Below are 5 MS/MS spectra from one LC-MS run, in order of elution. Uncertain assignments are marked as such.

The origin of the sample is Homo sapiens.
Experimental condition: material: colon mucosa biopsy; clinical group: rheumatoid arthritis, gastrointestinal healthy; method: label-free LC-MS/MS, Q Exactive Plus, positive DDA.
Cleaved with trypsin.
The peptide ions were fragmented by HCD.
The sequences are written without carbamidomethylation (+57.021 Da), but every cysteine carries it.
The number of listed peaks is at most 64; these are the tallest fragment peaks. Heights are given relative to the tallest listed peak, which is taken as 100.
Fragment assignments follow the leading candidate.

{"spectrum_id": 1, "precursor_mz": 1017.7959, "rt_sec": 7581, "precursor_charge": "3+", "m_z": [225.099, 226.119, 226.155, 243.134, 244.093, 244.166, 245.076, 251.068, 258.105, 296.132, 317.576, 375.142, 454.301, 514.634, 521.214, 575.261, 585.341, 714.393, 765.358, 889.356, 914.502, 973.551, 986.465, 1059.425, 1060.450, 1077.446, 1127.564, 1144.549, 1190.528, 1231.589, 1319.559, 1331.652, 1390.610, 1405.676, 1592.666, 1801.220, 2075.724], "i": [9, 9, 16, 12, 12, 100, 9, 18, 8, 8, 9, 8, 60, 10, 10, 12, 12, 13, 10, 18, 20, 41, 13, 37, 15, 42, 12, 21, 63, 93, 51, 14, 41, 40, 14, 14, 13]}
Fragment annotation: 244.166 is y2; 1231.589 is y11; 1190.528 is b10; 454.301 is y4; 1319.559 is b11; 1077.446 is b9; 1390.610 is b12; 1059.425 is b9-H2O; 1144.549 is y10; 914.502 is y8; 889.356 is b7; 226.155 is y2-H2O; 1592.666 is b14; 714.393 is y6; 243.134 is IE internal; 244.093 is DQ internal; 585.341 is y5; 245.076 is ED internal
Leading candidate: TREEEEDSTIEASDQVSDDTVEMPLPK as its M+1 isotope
Confidence: 0.90
Close rivals: none found

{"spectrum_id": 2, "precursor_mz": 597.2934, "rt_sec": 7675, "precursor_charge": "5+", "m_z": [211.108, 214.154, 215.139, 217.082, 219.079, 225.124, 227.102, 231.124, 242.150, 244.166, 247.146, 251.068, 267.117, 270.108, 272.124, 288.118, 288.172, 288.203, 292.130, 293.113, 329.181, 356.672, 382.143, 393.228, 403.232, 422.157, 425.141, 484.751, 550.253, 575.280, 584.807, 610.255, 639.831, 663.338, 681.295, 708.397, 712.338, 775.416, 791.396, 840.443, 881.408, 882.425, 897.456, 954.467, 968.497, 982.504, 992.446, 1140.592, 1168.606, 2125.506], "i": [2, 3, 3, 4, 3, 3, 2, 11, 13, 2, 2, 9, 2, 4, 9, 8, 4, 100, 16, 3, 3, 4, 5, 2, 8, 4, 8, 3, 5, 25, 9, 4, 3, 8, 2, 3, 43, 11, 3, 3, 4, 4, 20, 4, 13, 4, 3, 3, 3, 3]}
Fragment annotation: 288.203 is y2; 712.338 is y6; 575.280 is y5; 897.456 is y8; 292.130 is YQ internal; 242.150 is QI internal; 968.497 is y9; 272.124 is b3; 584.807 is y11^2; 288.118 is AES internal; 403.232 is y3; 425.141 is HGDD internal; 550.253 is KYEE internal; 382.143 is SMY internal; 217.082 is ES internal; 356.672 is y6^2; 270.108 is AES-H2O internal; 422.157 is YEE internal; 1168.606 is y11; 840.443 is y7; 484.751 is y9^2; 293.113 is YE internal; 639.831 is y12-H2O^2; 219.079 is SM internal; 214.154 is QI-CO internal; 329.181 is LQS internal
Leading candidate: AEAESMYQIKYEELQSLAGKHGDDLR as its M+1 isotope
Confidence: 0.90
Close rivals: none found

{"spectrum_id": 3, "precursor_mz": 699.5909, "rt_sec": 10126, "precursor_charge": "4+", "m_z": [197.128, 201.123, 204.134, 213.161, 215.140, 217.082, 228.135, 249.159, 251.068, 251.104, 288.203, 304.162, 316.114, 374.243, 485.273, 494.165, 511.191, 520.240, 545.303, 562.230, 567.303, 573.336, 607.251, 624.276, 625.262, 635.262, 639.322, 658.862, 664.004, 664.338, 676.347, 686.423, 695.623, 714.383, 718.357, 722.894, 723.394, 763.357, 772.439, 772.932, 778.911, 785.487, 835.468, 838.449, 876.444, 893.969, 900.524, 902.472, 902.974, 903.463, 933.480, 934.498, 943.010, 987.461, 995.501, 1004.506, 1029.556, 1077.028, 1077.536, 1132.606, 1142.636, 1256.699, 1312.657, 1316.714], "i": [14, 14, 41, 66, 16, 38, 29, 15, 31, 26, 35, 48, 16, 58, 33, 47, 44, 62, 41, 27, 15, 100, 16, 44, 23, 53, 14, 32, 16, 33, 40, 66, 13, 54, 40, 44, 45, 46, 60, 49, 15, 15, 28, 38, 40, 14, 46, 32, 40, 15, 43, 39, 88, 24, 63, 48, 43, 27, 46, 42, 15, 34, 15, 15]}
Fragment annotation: 995.501 is y17^2; 520.240 is y4; 772.439 is y13^2; 714.383 is y12-NH3^2; 635.262 is y5; 304.162 is y2; 1004.506 is y8; 1077.536 is y18^2 isotope; 763.357 is y6; 723.394 is y12^2 isotope; 624.276 is b7-H2O; 511.191 is b6-H2O; 722.894 is y12^2; 1132.606 is y9; 718.357 is y18^3; 876.444 is y7; 902.974 is y15^2 isotope; 664.338 is y17^3 isotope; 485.273 is QLKD internal; 902.472 is y15^2; 658.862 is y11^2; 1077.028 is y18^2; 987.461 is y8-NH3; 625.262 is b7-NH3; 664.004 is y17^3; 316.114 is GEE internal; 1316.714 is y11; 893.969 is y15-NH3^2
Leading candidate: EGGGNNLYGEEMVQALKQLKDSEER as its M+1 isotope
Confidence: 0.90
Close rivals: none found

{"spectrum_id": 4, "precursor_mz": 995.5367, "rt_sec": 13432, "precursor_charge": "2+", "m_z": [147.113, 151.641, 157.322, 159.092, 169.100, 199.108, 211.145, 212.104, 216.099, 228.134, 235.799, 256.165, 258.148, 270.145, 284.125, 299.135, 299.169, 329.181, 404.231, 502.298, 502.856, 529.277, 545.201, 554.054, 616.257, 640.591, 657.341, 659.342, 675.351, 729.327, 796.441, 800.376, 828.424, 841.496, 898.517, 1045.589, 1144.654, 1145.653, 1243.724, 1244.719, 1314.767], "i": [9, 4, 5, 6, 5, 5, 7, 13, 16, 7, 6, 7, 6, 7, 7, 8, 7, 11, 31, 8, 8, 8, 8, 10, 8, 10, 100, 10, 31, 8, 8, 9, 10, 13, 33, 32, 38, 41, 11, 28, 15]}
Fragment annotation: 1145.653 is y10 isotope; 1144.654 is y10; 898.517 is y8; 1045.589 is y9; 404.231 is y3; 1244.719 is y11 isotope; 1314.767 is y12; 841.496 is y7; 329.181 is TNL internal; 1243.724 is y11; 147.113 is y1; 545.201 is b5-NH3; 729.327 is b7-NH3; 159.092 is immonium W
Leading candidate: MTNTNLAVVFGPNLLWAK as its M+1 isotope
Confidence: 0.75
Close rivals: MTNTN[Deamidated]LAVVFGPNLLWAK, probability 0.05; MTN[Deamidated]TNLAVVFGPNLLWAK, probability 0.05

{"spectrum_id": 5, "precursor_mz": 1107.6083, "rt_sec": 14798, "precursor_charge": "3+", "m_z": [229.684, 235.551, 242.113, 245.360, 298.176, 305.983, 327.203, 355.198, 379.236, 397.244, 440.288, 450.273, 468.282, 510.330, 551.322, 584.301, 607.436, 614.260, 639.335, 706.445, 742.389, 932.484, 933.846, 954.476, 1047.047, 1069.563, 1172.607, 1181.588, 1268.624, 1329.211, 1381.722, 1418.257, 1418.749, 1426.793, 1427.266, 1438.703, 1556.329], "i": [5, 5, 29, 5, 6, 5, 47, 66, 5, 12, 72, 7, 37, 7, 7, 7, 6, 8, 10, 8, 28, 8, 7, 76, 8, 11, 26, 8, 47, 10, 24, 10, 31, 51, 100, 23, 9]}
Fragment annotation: 1427.266 is y24^2; 954.476 is y7; 440.288 is a5; 355.198 is b4; 327.203 is a4; 1268.624 is y10; 468.282 is b5; 1418.749 is y24-NH3^2; 242.113 is PSG internal; 742.389 is y5; 1172.607 is y19^2; 1381.722 is y11; 397.244 is LPVS internal; 1329.211 is y22^2; 1418.257 is y24-H2O^2; 1181.588 is y9; 551.322 is PSGLPV internal; 450.273 is b5-H2O; 510.330 is PVSLL internal; 298.176 is b3
Leading candidate: LPSGLPVSLLTLYLDN[Deamidated]NKISNIPDEYFKR
Confidence: 0.45
Close rivals: LPSGLPVSLLTLYLDNN[Deamidated]KISNIPDEYFKR, probability 0.35; LPSGLPVSLLTLYLDNNKISNIPDEYFKR as its M+1 isotope, probability 0.10